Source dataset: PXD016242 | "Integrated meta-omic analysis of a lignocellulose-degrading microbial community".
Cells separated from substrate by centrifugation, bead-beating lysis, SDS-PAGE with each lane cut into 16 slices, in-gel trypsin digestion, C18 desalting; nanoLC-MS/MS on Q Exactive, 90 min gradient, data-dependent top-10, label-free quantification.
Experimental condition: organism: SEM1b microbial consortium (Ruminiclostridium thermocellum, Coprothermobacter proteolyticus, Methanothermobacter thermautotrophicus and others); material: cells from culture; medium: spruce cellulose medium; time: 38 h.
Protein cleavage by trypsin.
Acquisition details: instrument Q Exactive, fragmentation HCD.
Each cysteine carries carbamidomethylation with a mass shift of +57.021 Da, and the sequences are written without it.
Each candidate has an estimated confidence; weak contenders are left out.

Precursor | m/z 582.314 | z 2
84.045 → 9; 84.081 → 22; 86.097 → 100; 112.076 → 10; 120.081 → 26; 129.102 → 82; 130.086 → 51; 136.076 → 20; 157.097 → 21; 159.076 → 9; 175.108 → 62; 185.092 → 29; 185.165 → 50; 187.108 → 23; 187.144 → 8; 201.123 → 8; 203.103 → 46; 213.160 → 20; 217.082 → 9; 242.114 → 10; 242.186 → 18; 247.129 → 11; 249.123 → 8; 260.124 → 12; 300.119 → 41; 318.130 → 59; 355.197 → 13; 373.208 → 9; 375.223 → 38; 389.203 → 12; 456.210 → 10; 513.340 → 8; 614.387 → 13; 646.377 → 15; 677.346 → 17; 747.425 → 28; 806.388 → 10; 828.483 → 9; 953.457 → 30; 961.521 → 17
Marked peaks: {"86.097": "immonium L/I", "175.108": "a2+", "318.130": "b3+", "203.103": "b2+", "300.119": "b3-H2O+", "375.223": "y3+", "185.092": "b2-H2O+", "747.425": "y7+", "84.081": "immonium K-NH3", "242.186": "IK internal", "961.521": "y9+", "646.377": "y6+", "260.124": "TGT internal", "247.129": "y2+", "242.114": "TGT-H2O internal", "373.208": "TGTI internal", "828.483": "y8-H2O+", "217.082": "TD internal", "159.076": "TG internal", "201.123": "VT internal"}
Candidate peptides:
* TTDVTGTIKLD [firm]
PTMs: none
Chemical formula: C49H86N12O20
Calculated monoisotopic mass: 1162.6081 Da
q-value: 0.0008
Protein: Elongation factor Tu (tuf, B5Y989)
Order not shown by the fragments: G6-I8, L10-D11